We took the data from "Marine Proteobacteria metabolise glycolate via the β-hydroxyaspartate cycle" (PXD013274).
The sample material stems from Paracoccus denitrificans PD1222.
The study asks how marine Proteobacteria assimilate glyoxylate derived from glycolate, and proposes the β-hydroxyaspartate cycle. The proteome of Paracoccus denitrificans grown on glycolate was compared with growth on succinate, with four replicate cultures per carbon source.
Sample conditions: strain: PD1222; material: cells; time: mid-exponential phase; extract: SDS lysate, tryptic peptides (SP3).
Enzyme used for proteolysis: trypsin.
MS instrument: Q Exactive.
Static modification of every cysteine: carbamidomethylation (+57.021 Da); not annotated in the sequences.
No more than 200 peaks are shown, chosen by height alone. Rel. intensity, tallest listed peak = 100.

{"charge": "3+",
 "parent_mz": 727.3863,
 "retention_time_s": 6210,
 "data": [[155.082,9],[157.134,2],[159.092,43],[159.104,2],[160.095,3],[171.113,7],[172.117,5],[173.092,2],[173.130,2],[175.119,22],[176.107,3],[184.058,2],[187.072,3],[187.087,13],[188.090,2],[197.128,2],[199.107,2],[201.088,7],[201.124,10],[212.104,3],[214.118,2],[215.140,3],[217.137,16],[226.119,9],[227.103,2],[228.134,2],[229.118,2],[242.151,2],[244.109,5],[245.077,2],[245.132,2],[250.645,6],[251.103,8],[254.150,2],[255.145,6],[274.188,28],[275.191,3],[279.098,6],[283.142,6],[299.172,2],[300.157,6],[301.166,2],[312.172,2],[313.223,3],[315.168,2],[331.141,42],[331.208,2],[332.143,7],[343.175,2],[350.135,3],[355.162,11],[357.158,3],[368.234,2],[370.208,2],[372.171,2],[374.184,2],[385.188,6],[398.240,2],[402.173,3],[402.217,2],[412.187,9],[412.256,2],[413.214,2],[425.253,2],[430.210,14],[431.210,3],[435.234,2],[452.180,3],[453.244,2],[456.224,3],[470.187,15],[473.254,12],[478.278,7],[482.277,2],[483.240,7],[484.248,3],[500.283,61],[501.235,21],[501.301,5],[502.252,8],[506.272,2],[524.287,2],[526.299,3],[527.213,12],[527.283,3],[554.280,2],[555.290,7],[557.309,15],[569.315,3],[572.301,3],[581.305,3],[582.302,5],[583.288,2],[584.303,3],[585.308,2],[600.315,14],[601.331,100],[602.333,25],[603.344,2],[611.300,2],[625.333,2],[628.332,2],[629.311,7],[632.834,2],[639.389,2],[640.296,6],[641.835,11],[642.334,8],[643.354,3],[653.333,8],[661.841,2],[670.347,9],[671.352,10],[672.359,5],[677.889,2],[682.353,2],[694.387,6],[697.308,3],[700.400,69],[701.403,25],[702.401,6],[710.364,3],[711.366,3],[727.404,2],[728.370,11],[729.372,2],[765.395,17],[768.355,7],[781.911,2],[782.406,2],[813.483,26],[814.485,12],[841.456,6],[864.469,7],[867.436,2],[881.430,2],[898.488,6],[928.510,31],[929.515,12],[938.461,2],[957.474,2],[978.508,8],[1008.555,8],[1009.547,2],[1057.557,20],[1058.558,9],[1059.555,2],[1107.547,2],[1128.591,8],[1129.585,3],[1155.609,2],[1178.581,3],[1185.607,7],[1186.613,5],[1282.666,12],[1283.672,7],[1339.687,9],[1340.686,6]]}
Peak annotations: 175.119 y1; 274.188 y2; 500.283 y4; 250.645 y4(2+); 601.331 y5; 301.166 y5(2+); 700.400 y6; 813.483 y7; 928.510 y8; 1057.557 y9; 1128.591 y10; 1185.607 y11; 1282.666 y12; 641.835 y12(2+); 1339.687 y13; 670.347 y13(2+); 331.141 b3; 430.210 b4; 600.315 b6; 671.352 b7; 841.456 b9; 898.488 b10; 482.277 y4-H2O; 584.303 y5-NH3; 398.240 y7-H2O(2+); 632.834 y12-H2O(2+); 781.911 y16-H2O(2+); 483.240 b5-H2O; 582.302 b6-H2O; 710.364 b8-H2O; 402.217 a4; 643.354 a7; 155.082 internal GP; 171.113 internal VA; 173.092 internal AE-CO; 173.130 internal VT-CO; 199.107 internal TP; 201.088 internal AE; 201.124 internal VT; 212.104 internal GPG; 226.119 internal PGA; 227.103 internal PE; 228.134 internal VAG; 229.118 internal DL; 242.151 internal AVA; 244.109 internal GW; 245.077 internal ED; 283.142 internal GPGA; 299.172 internal AVAG; 343.175 internal GWV; 355.162 internal PGAE; 470.187 internal PGAED; 159.092 imm(W); 160.095 imm(W) M+1; 275.191 y2 M+1; 332.143 b3 M+1; 431.210 b4 M+1; 585.308 y5-NH3 M+1; 602.333 y5 M+1; 642.334 y12(2+) M+1; 672.359 b7 M+1; 701.403 y6 M+1; 702.401 y6 M+2; 782.406 y16-H2O(2+) M+1; 814.485 y7 M+1; 929.515 y8 M+1; 1058.558 y9 M+1; 1059.555 y9 M+2; 1129.585 y10 M+1; 1186.613 y11 M+1; 1283.672 y12 M+1; 1340.686 y13 M+1
Best match: SGWVAVAGLGPGAEDLVTPEVR
Certainty: 99%
Modifications: none | Calculated mass: 2179.1273 Da | Share of listed intensity explained: 68% | Bonds covered: 16 of 21 | Source protein: Precorrin-3 methyltransferase (Pden_2536, A1B529) | Position in protein: 2-23 | Organism: Paracoccus denitrificans | Order not fixed by the main ion series: S1-W3, A5-V6, G8-L9, P19-E20